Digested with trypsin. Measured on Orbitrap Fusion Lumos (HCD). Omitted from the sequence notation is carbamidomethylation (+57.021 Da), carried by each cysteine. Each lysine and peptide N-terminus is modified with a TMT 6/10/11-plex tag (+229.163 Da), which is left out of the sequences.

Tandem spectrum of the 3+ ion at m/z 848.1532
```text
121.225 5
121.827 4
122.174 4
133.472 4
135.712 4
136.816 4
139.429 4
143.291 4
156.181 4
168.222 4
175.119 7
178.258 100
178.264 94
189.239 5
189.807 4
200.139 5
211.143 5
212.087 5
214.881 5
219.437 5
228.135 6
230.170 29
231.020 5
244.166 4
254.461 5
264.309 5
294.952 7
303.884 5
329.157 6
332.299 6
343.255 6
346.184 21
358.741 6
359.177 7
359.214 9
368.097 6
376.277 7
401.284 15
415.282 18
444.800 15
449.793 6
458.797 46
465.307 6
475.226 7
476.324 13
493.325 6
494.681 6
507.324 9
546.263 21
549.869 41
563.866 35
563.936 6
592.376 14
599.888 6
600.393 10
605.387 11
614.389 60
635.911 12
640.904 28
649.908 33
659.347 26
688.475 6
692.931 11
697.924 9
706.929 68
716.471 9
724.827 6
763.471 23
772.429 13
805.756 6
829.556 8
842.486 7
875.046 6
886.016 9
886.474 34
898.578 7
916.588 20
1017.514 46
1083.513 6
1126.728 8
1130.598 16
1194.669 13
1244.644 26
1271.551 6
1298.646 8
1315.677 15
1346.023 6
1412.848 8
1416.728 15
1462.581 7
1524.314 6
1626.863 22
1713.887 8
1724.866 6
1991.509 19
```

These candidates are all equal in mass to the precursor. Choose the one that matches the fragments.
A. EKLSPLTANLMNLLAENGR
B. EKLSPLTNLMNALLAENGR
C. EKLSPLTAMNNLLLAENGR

Answer: A
The b and y ion matches total 30 for A, 22 for B and 24 for C.

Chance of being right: 0.99
Assigned peaks: b9++ = 706.929 | b7++ = 614.389 | y9 = 1017.514 | b4++ = 458.797 | b6++ = 563.866 | y8 = 886.474 | b8++ = 649.908 | cleaved tag = 230.170 | b8-H2O++ = 640.904 | y6 = 659.347 | y11 = 1244.644 | b10++ = 763.471 | y15 = 1626.863 | y5 = 546.263 | y3 = 346.184 | b4 = 916.588 | b3++ = 415.282 | y10 = 1130.598 | y13 = 1416.728 | y12 = 1315.677 | y7 = 772.429 | b7-H2O++ = 605.387 | b12++ = 886.016 | b5++ = 507.324 | b1 = 359.214 | b2 = 716.471 | b9-H2O++ = 697.924 | y16 = 1713.887 | b9 = 1412.848 | b6 = 1126.728 | y12-NH3 = 1298.646 | b3 = 829.556 | y4 = 475.226 | y1 = 175.119 | internal NLM = 359.177 | b4-H2O = 898.578 | b4-H2O++ = 449.793 | y3-NH3 = 329.157 | b2++ = 358.741 | internal NL = 228.135 | a2 = 688.475 | internal PL = 211.143 | internal NL-CO = 200.139